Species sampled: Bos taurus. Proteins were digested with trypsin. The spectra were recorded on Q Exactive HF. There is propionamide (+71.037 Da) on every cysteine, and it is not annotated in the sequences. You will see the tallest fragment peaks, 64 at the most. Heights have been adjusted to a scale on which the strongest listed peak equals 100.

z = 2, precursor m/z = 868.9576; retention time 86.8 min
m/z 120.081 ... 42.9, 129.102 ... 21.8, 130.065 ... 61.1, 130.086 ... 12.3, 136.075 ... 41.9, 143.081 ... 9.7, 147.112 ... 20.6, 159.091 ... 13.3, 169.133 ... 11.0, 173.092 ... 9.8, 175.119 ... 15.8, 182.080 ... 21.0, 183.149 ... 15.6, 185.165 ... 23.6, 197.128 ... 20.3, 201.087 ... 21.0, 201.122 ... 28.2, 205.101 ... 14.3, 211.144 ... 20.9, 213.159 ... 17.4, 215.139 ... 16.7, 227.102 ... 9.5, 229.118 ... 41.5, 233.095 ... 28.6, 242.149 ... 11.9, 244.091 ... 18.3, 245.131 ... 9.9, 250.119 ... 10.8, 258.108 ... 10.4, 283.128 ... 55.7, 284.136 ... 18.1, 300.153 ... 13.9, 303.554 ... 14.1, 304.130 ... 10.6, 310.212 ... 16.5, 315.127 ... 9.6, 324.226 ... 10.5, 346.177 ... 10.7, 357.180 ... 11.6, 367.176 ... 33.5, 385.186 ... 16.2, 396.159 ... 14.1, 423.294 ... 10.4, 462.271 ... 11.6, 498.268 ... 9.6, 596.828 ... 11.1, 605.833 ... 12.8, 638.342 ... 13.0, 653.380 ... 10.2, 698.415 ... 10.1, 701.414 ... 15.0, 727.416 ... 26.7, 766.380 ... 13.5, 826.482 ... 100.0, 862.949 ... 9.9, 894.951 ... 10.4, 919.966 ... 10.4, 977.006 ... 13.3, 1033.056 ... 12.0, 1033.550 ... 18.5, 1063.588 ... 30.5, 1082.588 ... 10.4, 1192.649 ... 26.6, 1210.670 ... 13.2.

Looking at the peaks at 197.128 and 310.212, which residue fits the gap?
The residue mass of leucine or isoleucine (L/I) is 113.084, which matches the gap of 113.084.

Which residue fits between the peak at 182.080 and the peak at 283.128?
Observed difference: 101.048. Matching residue: threonine (T). Residue mass: 101.048.

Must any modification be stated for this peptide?
The answer is no.

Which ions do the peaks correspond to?
182.080  y1
283.128  y2
197.128  b2
310.212  b3
423.294  b4
698.415  b7
826.482  b9
1210.670  b12
396.159  y3-H2O
1192.649  b12-H2O
169.133  a2
324.226  PLI internal
346.177  TLM internal
367.176  PWT-H2O internal
385.186  PWT internal
498.268  PWTL internal
120.081  immonium F
136.075  immonium Y
159.091  immonium W

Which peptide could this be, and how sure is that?
VPLIGFAGAPWTLMTY
Estimated probability: 0.99
Other possibilities: none close